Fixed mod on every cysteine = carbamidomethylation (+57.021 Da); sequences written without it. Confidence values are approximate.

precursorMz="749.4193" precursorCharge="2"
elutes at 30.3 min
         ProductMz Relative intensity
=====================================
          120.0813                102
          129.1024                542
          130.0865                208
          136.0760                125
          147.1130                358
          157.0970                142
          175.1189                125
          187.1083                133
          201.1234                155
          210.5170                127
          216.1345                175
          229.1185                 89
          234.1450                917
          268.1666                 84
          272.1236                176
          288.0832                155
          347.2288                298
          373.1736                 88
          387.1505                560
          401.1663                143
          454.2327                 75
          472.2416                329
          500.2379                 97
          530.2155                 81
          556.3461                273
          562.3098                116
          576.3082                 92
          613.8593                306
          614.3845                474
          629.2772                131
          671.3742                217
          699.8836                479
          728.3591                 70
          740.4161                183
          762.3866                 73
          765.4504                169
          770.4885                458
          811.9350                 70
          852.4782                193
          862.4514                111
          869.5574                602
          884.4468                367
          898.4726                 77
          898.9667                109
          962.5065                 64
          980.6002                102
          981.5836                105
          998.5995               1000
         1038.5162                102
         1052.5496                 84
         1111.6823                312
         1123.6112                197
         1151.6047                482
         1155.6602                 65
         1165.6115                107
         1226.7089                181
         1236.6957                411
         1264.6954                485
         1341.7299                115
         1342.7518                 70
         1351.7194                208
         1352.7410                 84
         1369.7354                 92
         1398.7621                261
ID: VGDDIEVRPGIISK
Assignment confidence: 99%
Formula: C65H112N18O22; Explained intensity: 82%; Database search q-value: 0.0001; Protein match: protein-synthesizing GTPase (TGGT1_235970, A0A125YRD1); Protein positions: 284-297; Species: Toxoplasma gondii; Observed mass: 1496.824 Da
Ions assigned: 129.1024 is a2, 130.0865 is y1-NH3, 147.1130 is y1, 157.0970 is b2, 201.1234 is int(IS), 216.1345 is y2-H2O, 229.1185 is int(DI), 234.1450 is y2, 268.1666 is int(PGI), 272.1236 is b3, 288.0832 is int(GDD), 347.2288 is y3, 387.1505 is b4, 401.1663 is int(GDDI), 472.2416 is a5, 500.2379 is b5, 556.3461 is y10²⁺, 576.3082 is b11²⁺, 613.8593 is y11²⁺, 614.3845 is y6, 629.2772 is b6, 671.3742 is y12²⁺, 699.8836 is y13²⁺, 740.4161 is parent-H2O²⁺, 770.4885 is y7, 869.5574 is y8, 884.4468 is b8, 998.5995 is y9, 1038.5162 is b10, 1111.6823 is y10, 1123.6112 is a11, 1151.6047 is b11, 1226.7089 is y11, 1236.6957 is a12, 1264.6954 is b12, 1341.7299 is y12, 1351.7194 is b13, 1398.7621 is y13

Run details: Organism: Toxoplasma gondii GT1. Sample conditions: material: tachyzoites. Digestion protease: trypsin. Instrument | Q Exactive.